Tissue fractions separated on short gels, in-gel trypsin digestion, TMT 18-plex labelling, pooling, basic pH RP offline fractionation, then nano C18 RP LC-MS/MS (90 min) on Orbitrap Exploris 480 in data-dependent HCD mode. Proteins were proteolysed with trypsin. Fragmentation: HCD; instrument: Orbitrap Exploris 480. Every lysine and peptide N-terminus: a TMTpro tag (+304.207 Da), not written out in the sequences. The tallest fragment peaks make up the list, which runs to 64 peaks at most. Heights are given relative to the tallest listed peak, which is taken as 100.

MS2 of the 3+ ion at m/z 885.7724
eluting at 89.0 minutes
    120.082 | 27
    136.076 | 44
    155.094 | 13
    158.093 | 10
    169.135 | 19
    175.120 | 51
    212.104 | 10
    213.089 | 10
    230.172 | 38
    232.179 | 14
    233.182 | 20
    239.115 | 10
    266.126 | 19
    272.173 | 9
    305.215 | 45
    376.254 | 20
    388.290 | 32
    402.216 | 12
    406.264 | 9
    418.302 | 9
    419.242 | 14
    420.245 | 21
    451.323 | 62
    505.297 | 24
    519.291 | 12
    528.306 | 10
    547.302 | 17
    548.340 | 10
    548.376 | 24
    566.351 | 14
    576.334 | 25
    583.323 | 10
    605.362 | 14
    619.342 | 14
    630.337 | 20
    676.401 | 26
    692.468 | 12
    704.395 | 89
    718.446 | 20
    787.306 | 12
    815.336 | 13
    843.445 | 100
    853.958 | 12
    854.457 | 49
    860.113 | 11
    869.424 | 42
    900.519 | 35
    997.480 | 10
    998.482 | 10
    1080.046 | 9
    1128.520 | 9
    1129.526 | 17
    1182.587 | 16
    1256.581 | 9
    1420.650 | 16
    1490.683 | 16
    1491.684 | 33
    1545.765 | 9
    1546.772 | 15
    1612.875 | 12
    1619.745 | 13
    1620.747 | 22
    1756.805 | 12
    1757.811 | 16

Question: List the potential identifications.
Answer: AEAQPVHQAYQMSSFEQPFR - 0.99

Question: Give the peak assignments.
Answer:
  704.395 b4
  175.120 y1
  305.215 intact tag
  136.076 Imm-Y
  900.519 b6
  120.082 Imm-F
  676.401 a4
  576.334 b3
  505.297 b2
  376.254 b1
  547.302 y4
  1490.683 y12
  419.242 y3
  519.291 b7++
  402.216 y3-NH3
  583.323 b8++
  998.482 y8 13C
  997.480 y8
  158.093 y1-NH3
  548.340 a3
  1256.581 y10
  1128.520 y9

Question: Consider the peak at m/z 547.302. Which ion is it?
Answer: The peak at m/z 547.302 is the ion y4, which here means the last 4 residues (QPFR), charge 1+.

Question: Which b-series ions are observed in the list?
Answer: b1, b2, b3, b4, b6, b7 and b8.

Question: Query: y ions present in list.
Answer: y1, y3, y4, y8, y9, y10 and y12.